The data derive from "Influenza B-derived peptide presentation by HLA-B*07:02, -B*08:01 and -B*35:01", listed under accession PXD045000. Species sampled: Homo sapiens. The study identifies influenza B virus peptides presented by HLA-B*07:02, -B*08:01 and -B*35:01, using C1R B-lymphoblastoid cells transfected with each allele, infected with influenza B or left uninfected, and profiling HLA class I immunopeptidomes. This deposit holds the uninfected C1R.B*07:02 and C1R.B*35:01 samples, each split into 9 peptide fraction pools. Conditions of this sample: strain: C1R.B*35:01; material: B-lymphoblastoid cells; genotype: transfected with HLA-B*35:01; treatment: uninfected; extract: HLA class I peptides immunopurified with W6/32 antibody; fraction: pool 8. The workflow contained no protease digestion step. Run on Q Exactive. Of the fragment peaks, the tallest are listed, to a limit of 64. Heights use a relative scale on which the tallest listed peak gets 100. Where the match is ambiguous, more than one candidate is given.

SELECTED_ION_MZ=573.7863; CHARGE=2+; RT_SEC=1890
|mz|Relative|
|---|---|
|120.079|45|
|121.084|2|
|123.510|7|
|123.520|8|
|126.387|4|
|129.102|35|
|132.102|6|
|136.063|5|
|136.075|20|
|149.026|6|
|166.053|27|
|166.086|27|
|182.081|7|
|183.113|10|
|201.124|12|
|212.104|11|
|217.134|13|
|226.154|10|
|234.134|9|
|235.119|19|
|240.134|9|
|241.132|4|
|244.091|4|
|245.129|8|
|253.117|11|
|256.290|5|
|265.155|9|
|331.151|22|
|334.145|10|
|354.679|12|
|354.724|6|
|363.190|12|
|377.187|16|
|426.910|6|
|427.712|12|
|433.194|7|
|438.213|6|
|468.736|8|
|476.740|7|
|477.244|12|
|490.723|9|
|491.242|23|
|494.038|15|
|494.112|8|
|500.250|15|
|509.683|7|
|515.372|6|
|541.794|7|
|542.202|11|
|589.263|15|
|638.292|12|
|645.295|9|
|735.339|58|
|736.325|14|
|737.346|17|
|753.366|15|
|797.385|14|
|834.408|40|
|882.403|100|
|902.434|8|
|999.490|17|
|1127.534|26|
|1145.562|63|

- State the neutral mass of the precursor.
  From (m/z − 1.00728) × 2 we get 1145.558 Da.

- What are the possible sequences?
    FPKENHEVF - 99%

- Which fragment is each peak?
  b7 882.403
internal PKENHE 735.339
imm(F) 120.079
y1 166.086
b8 2+ 491.242
y8 999.490
b6 2+ 377.187
b6 753.366
y8 2+ 500.250
a2 217.134
y5 645.295
y2 265.155
b2 245.129
y7 902.434
b7-NH3 2+ 433.194
imm(F) isotope 121.084

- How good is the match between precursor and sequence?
  The calculated m/z is 573.7826, so the error is +6.5 ppm.

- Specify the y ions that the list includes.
  y1, y2, y5, y7 and y8.